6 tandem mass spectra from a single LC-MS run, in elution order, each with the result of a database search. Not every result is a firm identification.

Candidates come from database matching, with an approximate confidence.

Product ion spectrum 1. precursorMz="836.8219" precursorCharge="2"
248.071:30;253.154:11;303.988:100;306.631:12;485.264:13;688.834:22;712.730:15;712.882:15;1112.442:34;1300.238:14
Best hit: SC[Carbamidomethyl]NAQSDQGAMNDM[Oxidation]K (unlikely); else SC[Carbamidomethyl]NAQSDQGAM[Oxidation]NDMK (unlikely)
Positional isomers that this scan does not fully resolve.
What each peak is under the best match:
b2+ 248.071
y10+ 1112.442

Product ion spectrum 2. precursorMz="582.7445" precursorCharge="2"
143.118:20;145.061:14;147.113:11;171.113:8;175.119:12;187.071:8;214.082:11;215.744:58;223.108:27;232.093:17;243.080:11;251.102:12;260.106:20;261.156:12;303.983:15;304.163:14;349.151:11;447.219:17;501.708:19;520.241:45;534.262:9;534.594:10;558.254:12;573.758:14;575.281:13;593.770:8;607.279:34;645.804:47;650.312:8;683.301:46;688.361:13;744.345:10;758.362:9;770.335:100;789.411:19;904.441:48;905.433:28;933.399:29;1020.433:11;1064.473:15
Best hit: SGSYSYSEER (confident)
What each peak is:
b2+ 145.061
y1+ 175.119
b3-H2O+ 214.082
b3+ 232.093
y2+ 304.163
y8-H2O++ 501.708
y4+ 520.241
y5+ 683.301
y6+ 770.335
y7+ 933.399
y8+ 1020.433
Likely also present: VC[Carbamidomethyl]DTLQGENK (2+), giving y1+ 147.113, b2+ 260.106, y2+ 261.156, y4+ 447.219, y5+ 575.281, y6+ 688.361, y7+ 789.411, y8+ 904.441, y9+ 1064.473

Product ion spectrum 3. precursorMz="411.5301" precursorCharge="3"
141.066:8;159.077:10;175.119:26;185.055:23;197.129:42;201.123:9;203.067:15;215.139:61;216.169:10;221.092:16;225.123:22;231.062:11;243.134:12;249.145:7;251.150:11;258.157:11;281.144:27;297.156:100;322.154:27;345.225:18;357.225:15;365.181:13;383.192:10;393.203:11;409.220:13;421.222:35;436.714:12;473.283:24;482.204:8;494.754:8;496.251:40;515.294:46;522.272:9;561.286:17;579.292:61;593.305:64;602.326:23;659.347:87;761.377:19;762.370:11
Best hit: GVLHC[Carbamidomethyl]AM[Oxidation]ETAK (possible)
What each peak is:
y2-NH3+ 201.123
y8++ 482.204

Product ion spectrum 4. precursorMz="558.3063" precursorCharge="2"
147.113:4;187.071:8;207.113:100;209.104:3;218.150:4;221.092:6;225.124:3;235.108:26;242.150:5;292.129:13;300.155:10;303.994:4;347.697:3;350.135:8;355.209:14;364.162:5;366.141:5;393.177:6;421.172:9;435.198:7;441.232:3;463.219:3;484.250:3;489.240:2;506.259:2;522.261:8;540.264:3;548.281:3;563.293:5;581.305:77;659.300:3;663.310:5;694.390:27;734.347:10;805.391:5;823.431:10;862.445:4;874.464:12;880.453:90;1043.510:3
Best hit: LQAENTALQK (possible)
What each peak is:
y1+ 147.113
b2-NH3+ 225.124
b2+ 242.150
b8-H2O+ 823.431
y8+ 874.464

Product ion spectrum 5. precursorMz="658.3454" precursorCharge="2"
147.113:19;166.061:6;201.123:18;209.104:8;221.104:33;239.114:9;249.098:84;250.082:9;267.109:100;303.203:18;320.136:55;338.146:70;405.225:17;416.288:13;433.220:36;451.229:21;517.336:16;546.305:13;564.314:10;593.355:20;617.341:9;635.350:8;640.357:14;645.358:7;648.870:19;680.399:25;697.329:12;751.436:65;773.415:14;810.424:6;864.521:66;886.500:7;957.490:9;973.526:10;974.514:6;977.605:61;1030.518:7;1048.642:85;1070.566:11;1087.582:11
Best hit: DINSLQEELVR (probable)
What each peak is:
a2+ 201.123
y5+ 645.358
y6+ 773.415
y7+ 886.500
y8+ 973.526
y9+ 1087.582
Likely also present: EHALLAYTLGVK (2+), giving y1+ 147.113, b2+ 267.109, y3+ 303.203, b3+ 338.146, y4+ 416.288, b4+ 451.229, y5+ 517.336, b5+ 564.314, b6+ 635.350, y6+ 680.399, y7+ 751.436, y8+ 864.521, y9+ 977.605, y10+ 1048.642

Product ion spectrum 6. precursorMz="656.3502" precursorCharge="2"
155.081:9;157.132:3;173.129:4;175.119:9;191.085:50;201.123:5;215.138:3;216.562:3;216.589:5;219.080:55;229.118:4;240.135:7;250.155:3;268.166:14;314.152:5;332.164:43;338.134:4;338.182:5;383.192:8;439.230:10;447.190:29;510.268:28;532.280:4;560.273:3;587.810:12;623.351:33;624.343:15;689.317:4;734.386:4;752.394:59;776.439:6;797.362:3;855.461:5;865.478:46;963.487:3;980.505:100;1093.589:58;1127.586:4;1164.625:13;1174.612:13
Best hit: LANSAFAVDLYK (possible)
What each peak is:
a2+ 157.132
b5-H2O+ 439.230
y7+ 855.461
y10+ 1127.586
Likely also present: M[Oxidation]ALDIEIATYR (2+), giving y1+ 175.119, b2+ 219.080, b3+ 332.164, y2+ 338.182, b4+ 447.190, y4+ 510.268, b5+ 560.273, y5+ 623.351, b6+ 689.317, y6+ 752.394, y7+ 865.478, y8+ 980.505, y9+ 1093.589, y10+ 1164.625

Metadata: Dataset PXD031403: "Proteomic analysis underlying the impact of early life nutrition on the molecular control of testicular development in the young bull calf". In terms of species, the sample is from Bos taurus. Sample details: material: testes parenchyma. Digest: trypsin. Instrument: Q Exactive; fragmentation: HCD.